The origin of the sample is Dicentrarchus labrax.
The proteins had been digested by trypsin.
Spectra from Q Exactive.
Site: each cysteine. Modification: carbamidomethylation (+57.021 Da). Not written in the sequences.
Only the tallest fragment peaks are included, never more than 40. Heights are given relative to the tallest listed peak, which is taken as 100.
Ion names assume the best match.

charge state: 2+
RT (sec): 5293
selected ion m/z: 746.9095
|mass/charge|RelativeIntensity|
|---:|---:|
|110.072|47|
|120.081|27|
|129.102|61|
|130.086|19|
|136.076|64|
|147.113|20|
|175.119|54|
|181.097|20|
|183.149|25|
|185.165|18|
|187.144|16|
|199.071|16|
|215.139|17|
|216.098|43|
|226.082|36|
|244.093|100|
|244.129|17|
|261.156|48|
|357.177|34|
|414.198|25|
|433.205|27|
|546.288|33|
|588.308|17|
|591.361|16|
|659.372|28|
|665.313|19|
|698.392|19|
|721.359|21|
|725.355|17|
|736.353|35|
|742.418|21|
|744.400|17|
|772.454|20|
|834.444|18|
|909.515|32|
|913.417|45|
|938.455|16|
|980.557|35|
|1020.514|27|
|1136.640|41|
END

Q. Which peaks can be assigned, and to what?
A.
- 147.113: y1 +K
- 261.156: y2 +N
- 433.205: y4 +GD
- 546.288: y5 +L
- 659.372: y6 +L
- 772.454: y7 +L
- 909.515: y8 +H
- 980.557: y9 +A
- 1136.640: y11 +GV
- 244.093: b2 +NE
- 357.177: b3 +L
- 414.198: b4 +G
- 721.359: b7 +VAH
- 834.444: b8 +L
- 129.102: y1-H2O
- 130.086: y1-NH3
- 244.129: y2-NH3
- 226.082: b2-H2O
- 216.098: a2
- 110.072: imm H

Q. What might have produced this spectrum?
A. NELGVAHLLLGDNK (0.99)

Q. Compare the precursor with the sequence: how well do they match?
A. The error is -0.1 ppm relative to the theoretical m/z of 746.9095.